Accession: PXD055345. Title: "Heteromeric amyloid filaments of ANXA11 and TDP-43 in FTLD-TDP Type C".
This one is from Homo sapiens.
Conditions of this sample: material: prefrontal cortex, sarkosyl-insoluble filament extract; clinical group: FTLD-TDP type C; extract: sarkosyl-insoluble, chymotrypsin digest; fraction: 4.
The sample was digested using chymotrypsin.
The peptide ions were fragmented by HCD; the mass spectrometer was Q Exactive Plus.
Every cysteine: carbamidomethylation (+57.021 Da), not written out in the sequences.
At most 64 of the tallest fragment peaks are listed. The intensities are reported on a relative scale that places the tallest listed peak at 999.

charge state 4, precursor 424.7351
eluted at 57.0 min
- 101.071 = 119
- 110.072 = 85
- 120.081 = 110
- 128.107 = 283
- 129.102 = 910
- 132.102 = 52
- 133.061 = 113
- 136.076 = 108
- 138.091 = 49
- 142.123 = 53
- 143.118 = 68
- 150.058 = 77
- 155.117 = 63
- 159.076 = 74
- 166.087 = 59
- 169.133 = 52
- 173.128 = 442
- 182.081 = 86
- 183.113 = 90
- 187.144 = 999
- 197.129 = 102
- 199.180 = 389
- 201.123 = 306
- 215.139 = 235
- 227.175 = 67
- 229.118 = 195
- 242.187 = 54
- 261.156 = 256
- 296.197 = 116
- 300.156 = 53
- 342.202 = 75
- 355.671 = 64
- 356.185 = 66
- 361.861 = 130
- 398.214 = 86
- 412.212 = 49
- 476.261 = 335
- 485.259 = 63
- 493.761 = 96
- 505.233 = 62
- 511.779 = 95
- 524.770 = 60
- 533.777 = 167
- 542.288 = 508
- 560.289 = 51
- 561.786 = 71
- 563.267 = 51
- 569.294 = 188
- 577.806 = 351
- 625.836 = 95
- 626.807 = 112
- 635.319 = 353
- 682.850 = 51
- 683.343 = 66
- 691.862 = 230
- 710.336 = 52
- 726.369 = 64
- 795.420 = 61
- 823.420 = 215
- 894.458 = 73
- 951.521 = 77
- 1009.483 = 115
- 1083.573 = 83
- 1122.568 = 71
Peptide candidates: {"VTIIDAPGHRDFIKN": "99%"}
Monoisotopic mass: 1694.9104 Da
Mass error: +0.5 ppm
Intensity explained: 41%
Bond coverage: 8 of 14
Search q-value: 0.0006
Precursor neutral mass: 1694.911 Da
Order not fixed by the main ion series: V1-T2, G8-I13
Fragment assignments: 110.072 imm H, 120.081 imm F, 133.061 y1, 173.128 a2, 183.113 b2-H2O, 201.123 b2, 261.156 y2, 296.197 b3-H2O, 300.156 internal-IDA, 342.202 internal-IID, 361.861 y9^3, 493.761 y8^2, 533.777 y9-NH3^2, 542.288 y9^2, 563.267 internal-PGHRD, 569.294 y10-NH3^2, 577.806 y10^2, 626.807 y11-NH3^2, 635.319 y11^2, 682.850 y12-H2O^2, 683.343 y12-NH3^2, 691.862 y12^2, 710.336 internal-PGHRDF, 1083.573 y9